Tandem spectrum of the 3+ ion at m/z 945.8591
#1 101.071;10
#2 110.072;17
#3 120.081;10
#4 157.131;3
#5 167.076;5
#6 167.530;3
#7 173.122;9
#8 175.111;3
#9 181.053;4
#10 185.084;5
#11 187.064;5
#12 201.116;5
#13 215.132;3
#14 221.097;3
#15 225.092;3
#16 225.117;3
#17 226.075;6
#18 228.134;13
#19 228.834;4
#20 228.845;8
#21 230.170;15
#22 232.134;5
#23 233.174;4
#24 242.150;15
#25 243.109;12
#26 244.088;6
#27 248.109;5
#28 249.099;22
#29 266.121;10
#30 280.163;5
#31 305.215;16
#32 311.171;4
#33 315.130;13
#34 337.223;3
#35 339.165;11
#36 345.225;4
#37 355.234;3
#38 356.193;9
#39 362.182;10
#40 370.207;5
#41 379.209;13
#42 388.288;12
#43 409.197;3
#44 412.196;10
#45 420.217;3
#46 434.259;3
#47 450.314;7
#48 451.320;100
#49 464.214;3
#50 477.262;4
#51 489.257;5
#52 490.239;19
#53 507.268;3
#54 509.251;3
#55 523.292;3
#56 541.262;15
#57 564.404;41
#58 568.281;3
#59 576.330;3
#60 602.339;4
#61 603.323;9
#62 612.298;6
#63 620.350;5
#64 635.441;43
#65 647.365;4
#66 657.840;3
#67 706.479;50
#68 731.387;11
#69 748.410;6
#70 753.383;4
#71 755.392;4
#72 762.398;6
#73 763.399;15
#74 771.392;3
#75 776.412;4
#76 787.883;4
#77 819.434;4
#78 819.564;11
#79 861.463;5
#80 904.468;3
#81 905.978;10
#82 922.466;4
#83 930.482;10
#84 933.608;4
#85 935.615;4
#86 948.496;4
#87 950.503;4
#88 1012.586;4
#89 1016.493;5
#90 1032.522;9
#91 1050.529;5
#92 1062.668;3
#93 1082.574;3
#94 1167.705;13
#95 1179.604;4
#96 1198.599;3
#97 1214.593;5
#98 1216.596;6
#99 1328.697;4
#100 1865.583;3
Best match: QHLQIQSSQPSLNEAIQNLAAIK(tmtpro)
How sure: 99%
Alternative assignments: n/a
Modifications: a TMTpro tag on K23
Theoretical neutral mass: 2834.5575 Da
Matched intensity: 60%
Bond coverage: 13 of 22
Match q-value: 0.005
Protein's organism: Homo sapiens
Observed mass: 2834.555 Da
Order taken from the database: Q1-H2, P10-Q17
Marked peaks:
451.320: y1
564.404: y2
635.441: y3
706.479: y4
819.564: y5
933.608: y6
266.121: b2
379.209: b3
507.268: b4
620.350: b5
748.410: b6
922.466: b8
1050.529: b9
345.225: y4-NH3++
249.099: b2-NH3
362.182: b3-NH3
489.257: b4-H2O
490.239: b4-NH3
602.339: b5-H2O
603.323: b5-NH3
904.468: b8-H2O
1032.522: b9-H2O
1216.596: b11-H2O
101.071: a1
228.134: LN internal
242.150: LQ internal
243.109: QN internal
315.130: NEA internal
355.234: LQI internal
356.193: IQN internal
370.207: QIQ internal
541.262: PSLNE internal
612.298: PSLNEA internal
110.072: imm. H
305.215: tag ion

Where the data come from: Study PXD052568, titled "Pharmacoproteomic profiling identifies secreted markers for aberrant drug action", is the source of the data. Sampled organism(s): Homo sapiens. The protease here was trypsin.